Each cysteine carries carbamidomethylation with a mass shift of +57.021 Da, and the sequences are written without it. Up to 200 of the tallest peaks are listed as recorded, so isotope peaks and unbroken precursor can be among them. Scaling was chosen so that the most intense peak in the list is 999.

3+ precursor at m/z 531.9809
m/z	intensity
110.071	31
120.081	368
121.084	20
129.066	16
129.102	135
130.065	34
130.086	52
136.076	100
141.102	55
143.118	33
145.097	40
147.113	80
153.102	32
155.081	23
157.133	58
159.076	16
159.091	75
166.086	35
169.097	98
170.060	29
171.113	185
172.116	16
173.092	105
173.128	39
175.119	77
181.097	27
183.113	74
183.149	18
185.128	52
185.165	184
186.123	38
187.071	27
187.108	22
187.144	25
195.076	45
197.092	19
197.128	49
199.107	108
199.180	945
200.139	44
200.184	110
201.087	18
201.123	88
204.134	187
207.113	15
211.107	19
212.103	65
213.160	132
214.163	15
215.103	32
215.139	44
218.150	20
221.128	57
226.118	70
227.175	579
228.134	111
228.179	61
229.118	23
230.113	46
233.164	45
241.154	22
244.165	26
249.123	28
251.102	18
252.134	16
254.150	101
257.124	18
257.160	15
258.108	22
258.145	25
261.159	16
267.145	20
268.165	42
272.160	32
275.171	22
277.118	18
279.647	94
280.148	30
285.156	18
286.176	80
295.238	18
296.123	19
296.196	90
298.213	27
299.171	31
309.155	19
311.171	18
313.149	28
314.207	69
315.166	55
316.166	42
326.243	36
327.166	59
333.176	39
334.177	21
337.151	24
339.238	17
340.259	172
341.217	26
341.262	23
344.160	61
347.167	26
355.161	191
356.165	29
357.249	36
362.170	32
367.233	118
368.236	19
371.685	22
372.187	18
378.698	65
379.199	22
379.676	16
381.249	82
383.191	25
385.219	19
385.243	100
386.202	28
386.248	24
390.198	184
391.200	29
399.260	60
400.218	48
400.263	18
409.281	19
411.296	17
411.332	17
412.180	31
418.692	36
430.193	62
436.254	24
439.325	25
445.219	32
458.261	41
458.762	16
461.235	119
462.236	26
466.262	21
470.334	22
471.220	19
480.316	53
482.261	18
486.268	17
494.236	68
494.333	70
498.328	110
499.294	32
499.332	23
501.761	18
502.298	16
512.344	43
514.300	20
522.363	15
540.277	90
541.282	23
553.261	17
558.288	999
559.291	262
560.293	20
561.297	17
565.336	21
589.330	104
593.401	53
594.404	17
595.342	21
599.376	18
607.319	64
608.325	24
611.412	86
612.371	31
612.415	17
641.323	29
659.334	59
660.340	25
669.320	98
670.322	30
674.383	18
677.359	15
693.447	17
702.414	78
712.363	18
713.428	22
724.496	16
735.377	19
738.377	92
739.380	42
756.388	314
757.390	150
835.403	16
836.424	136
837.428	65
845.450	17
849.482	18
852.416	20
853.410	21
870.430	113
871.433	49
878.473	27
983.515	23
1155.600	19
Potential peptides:
* LILVTAINPTPAGEGK (confidence 99%)
Monoisotopic mass: 1592.9138 Da
Mass error: +4.5 ppm
Matched intensity: 67%
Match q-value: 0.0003
Observed mass: 1592.921 Da
Peak labels:
internal AG: 129.07
y1-H2O: 129.10
y1-NH3: 130.09
internal PA-CO: 141.10
internal TA-CO: 145.10
y1: 147.11
internal TA-H2O: 155.08
internal AI-CO: 157.13
internal GE-CO: 159.08
internal PA: 169.10
internal PT-CO: 171.11
internal PT-CO isotope: 172.12
internal TA: 173.09
internal VT-CO: 173.13
internal PT-H2O: 181.10
internal VT-H2O: 183.11
internal AI: 185.13
internal LV-CO: 185.17
y2-H2O: 186.12
internal GE: 187.07
y2-NH3: 187.11
internal PT: 199.11
a2: 199.18
internal IN-CO: 200.14
a2 isotope: 200.18
internal VT: 201.12
y2: 204.13
internal NP: 212.10
internal LV: 213.16
internal LV isotope: 214.16
internal PAG: 226.12
b2: 227.18
internal IN: 228.13
b2 isotope: 228.18
internal VTA-H2O: 254.15
internal AGE: 258.11
internal TAI-H2O: 268.17
internal VTA: 272.16
y6^2: 279.65
y6^2 isotope: 280.15
internal TAI: 286.18
internal LVT-H2O: 296.20
internal AIN: 299.17
internal NPT: 313.15
internal LVT: 314.21
y3-H2O: 315.17
internal ILV: 326.24
internal TPAG: 327.17
y3: 333.18
b3: 340.26
b3 isotope: 341.26
internal PAGE: 355.16
internal PAGE isotope: 356.17
y4-H2O: 372.19
y8^2: 378.70
y8^2 isotope: 379.20
internal LVTA: 385.24
internal LVTA isotope: 386.25
y4: 390.20
y4 isotope: 391.20
internal TAIN: 400.22
a4: 411.33
internal PAGEG: 412.18
b4: 439.33
y5: 461.24
y5 isotope: 462.24
b5-H2O: 522.36
y6-H2O: 540.28
y6-H2O isotope: 541.28
internal PTPAGE: 553.26
y6: 558.29
y6 isotope: 559.29
y6 2nd isotope: 560.29
b6-H2O: 593.40
b6-H2O isotope: 594.40
b6: 611.41
b6 isotope: 612.42
y7-H2O: 641.32
y7: 659.33
y7 isotope: 660.34
b7: 724.50
y8-H2O: 738.38
y8-H2O isotope: 739.38
y8: 756.39
y8 isotope: 757.39
y9-H2O: 852.42
y9-NH3: 853.41
y9: 870.43
y9 isotope: 871.43
y10: 983.52
y12: 1155.60

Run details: The proteins underwent trypsin digestion. Precursors were fragmented using HCD; instrument: Q Exactive.